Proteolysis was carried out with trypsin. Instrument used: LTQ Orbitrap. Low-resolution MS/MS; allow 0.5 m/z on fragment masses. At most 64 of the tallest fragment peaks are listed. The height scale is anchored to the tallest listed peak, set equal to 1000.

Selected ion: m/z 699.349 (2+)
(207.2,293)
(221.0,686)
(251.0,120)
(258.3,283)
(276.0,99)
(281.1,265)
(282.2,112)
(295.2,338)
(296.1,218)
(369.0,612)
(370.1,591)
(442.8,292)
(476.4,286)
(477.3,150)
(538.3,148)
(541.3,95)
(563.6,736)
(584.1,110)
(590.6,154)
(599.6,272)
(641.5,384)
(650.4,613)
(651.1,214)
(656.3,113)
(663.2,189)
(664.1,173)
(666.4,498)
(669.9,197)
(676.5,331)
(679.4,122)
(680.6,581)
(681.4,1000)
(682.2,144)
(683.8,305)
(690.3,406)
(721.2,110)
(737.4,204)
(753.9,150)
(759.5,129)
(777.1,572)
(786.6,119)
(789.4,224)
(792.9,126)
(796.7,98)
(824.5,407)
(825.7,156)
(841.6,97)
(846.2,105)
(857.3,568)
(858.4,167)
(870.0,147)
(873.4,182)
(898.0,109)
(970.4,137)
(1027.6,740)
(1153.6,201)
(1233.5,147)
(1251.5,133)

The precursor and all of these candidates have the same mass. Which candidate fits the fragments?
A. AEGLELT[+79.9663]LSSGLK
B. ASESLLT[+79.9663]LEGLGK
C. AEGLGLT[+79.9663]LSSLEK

C, i.e. AEGLGLT[+79.9663]LSSLEK. b and y ions with a match: 5 for A, 2 for B and 12 for C.

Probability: 98%
Fragment assignments: 258.3 b3 or y2-H2O, 476.4 y4, 541.3 b6, 563.6 y5, 599.6 y11^2, 650.4 p-H3PO4^2, 676.5 y6, 690.3 p-H2O^2, 737.4 b8-H3PO4, 759.5 y7-H3PO4, 824.5 b9-H3PO4, 857.3 y7, 858.4 y7 isotope, 970.4 y8, 1027.6 y9, 1153.6 b12-H3PO4, 1233.5 b12-H2O, 1251.5 b12